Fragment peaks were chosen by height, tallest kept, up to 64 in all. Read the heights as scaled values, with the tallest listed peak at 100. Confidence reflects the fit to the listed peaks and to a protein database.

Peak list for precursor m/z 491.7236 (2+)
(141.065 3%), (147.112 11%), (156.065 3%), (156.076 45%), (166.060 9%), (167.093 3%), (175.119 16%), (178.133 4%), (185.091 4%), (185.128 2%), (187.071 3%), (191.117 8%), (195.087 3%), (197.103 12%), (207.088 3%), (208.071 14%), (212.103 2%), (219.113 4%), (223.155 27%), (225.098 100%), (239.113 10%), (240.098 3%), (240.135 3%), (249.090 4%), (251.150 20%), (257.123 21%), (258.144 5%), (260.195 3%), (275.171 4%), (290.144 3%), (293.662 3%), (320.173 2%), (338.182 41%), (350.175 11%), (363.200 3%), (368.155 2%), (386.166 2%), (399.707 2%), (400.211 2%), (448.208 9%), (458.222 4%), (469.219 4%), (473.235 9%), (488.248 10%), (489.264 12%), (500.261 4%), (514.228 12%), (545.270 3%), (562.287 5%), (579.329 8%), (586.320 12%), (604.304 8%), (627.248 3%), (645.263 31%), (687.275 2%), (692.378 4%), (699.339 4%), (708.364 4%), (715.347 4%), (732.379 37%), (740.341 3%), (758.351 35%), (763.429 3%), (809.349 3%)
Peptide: SHIMGAETH (prob. 99%)
Formula: C40H63N13O14S
Monoisotopic mass: 981.4338 Da
Matched intensity: 59%
Backbone bonds with an ion: 7 of 8
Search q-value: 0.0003
Taxon: Homo sapiens
Order taken from the database: G5-A6
Assigned peaks: 156.076 y1, 197.103 a2, 207.088 b2-18, 223.155 int(HI-28), 225.098 b2, 239.113 y2-18, 251.150 int(HI), 257.123 y2, 320.173 b3-18, 338.182 b3, 368.155 y3-18, 386.166 y3, 448.208 y8(2+), 469.219 b4, 514.228 y5, 627.248 y6-18, 645.263 y6, 740.341 y7-18, 758.351 y7

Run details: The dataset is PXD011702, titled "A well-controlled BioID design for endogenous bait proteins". Species of origin: Homo sapiens. Peptides were generated by digestion with trypsin. The peptides were measured on Q Exactive. Multiply charged fragments may be listed at their singly charged m/z, since the data were charge-deconvoluted.